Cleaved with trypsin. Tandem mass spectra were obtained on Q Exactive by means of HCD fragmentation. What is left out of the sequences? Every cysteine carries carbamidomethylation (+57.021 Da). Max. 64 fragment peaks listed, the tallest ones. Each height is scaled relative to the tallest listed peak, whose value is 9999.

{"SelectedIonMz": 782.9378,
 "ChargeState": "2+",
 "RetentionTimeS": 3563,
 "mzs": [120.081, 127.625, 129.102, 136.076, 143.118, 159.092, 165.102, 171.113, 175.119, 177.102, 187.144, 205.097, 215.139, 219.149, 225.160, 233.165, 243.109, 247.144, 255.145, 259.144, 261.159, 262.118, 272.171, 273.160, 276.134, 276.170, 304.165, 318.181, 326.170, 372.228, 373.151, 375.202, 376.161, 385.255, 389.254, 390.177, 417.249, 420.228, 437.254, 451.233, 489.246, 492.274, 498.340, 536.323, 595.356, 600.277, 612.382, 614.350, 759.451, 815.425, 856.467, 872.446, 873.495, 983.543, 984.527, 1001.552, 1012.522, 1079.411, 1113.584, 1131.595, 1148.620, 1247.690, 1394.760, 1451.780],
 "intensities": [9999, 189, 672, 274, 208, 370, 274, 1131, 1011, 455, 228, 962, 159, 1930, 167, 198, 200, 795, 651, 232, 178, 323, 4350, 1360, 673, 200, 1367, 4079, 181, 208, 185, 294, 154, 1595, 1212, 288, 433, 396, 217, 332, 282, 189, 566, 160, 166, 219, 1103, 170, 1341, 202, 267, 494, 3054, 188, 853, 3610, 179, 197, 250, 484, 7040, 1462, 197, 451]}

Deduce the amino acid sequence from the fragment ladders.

The precursor's neutral mass is 1563.861 Da, given m/z 782.9378 and charge 2+.

y ladder, starting at 19.018 for water plus a proton, read from the C-terminus:
y1 175.119: +156.101 = R
y2 272.171: +97.052 = P
y3 385.255: +113.084 = L/I
y4 498.340: +113.085 = L/I
y5 612.382: +114.042 = N
y6 759.451: +147.069 = F
y7 873.495: +114.044 = N
y8 1001.552: +128.057 = Q
y9 1148.620: +147.068 = F
y10 1247.690: +99.070 = V
y11 1394.760: +147.070 = F
y12 1451.780: +57.020 = G
Final y -> MH+: 113.09 = L/I

b ladder, starting at 1.007 for a proton, read from the N-terminus:
b2 171.113: +170.106 = possibly A + V, or G + L/I
b3 318.181: +147.068 = F
b4 417.249: +99.068 = V

The matched peptide reads IGFVFQNFNLLPR and has a calculated mass of 1563.856 Da. The mass differences alone cannot distinguish L from I.

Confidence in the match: very high, 99%
Matched peaks:
imm(F): 120.081
a2: 143.118
b2: 171.113
y1: 175.119
internal-GF-CO: 177.102
internal-GF: 205.097
internal-FV-CO: 219.149
internal-QN: 243.109
internal-FV: 247.144
y2-NH3: 255.145
internal-NF: 262.118
y2: 272.171
internal-FQ: 276.134
internal-GFV: 304.165
b3: 318.181
internal-VFQ: 375.202
internal-NFN: 376.161
y3: 385.255
a4: 389.254
internal-FQN: 390.177
b4: 417.249
y7²⁺: 437.254
internal-GFVF: 451.233
internal-VFQN: 489.246
y4: 498.340
y5-NH3: 595.356
y5: 612.382
y6: 759.451
y7-NH3: 856.467
y7: 873.495
y8-NH3: 984.527
y8: 1001.552
y9-NH3: 1131.595
y9: 1148.620
y10: 1247.690
y11: 1394.760
y12: 1451.780
Probable second peptide in the scan: AM(+15.99)EEFGPDWIVAIGGGSPIDAAK (3+), giving y6 614.350, y9 815.425, y10 872.446, b9 1079.411